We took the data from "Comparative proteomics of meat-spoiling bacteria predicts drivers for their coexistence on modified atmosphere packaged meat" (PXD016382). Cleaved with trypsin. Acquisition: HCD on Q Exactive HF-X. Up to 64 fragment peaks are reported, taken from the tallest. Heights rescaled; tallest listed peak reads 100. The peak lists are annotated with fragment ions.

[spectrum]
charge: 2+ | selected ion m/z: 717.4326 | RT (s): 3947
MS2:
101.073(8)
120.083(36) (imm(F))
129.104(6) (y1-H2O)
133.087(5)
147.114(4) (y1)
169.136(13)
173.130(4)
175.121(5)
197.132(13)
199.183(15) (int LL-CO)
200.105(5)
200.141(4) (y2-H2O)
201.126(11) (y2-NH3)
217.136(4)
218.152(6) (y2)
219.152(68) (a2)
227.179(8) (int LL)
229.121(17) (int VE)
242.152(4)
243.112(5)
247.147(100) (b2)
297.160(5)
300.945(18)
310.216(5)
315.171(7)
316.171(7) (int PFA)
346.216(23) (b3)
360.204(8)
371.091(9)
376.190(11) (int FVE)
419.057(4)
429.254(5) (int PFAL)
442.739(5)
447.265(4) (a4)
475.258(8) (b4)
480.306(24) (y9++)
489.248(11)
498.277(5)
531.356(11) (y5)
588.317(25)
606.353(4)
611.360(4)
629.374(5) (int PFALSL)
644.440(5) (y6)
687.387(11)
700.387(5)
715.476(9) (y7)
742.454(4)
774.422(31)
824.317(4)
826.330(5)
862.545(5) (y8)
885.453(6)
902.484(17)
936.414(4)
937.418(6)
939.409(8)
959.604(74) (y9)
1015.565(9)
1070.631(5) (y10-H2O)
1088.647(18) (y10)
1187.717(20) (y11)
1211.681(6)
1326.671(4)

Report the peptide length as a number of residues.
It contains 13 residues.

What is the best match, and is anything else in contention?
{"VFVEPFALSLLAK": "99%"}

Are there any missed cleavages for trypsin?
No missed sites.

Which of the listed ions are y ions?
y1, y2, y5, y6, y7, y8, y9, y10 and y11.

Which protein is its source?
MFS transporter (KII88_03300, A0AB35FYY6, Leuconostoc gelidum), residues 346 to 358; it is shared, with other genes numbering 2.

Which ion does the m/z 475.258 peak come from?
The peak at m/z 475.258 is b4: the first 4 residues (VFVE), charge 1+.